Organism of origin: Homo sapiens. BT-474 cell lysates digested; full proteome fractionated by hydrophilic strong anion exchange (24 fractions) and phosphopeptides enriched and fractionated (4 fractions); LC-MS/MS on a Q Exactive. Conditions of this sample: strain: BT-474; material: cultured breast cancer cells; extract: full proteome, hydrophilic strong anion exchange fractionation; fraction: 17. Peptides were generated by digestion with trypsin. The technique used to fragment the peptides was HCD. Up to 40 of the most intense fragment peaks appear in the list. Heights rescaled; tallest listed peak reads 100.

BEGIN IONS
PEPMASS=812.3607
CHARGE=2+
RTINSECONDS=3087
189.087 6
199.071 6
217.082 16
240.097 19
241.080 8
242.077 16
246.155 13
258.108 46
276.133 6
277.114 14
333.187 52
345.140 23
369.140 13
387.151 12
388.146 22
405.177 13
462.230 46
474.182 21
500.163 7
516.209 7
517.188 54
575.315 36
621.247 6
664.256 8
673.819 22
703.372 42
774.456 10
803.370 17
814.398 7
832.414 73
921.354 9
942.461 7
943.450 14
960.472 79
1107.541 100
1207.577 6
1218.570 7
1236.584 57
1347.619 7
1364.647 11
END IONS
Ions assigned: 246.155 y2 +AR | 333.187 y3 +S | 462.230 y4 +E | 575.315 y5 +L | 703.372 y6 +Q | 832.414 y7 +E | 960.472 y8 +Q | 1107.541 y9 +F | 1236.584 y10 +E | 1364.647 y11 +Q | 388.146 b3 +[+43.0058]-SEQ | 517.188 b4 +E | 664.256 b5 +F | 921.354 b7 +QE | 814.398 y7-H2O | 942.461 y8-H2O | 943.450 y8-NH3 | 1218.570 y10-H2O | 1347.619 y11-NH3 | 673.819 y11-H2O^2 | 242.077 b2-H2O | 500.163 b4-NH3 | 189.087 int ES-CO | 199.071 int ES-H2O | 217.082 int ES | 240.097 int EQ-H2O | 258.108 int EQ | 276.133 int FQ | 369.140 int EQE-H2O | 387.151 int EQE | 405.177 int QEF
Rank 1: [+43.0058]-SEQEFQEQLESAR
ID confidence: firm, 99%
Other candidates: none close
Mods: carbamylation on the N-terminus
Theoretical neutral mass: 1622.7172 Da
Precursor mass error: -6.4 ppm
Explained intensity: 88%
Bonds covered: 10 of 12
Measured neutral mass: 1622.707 Da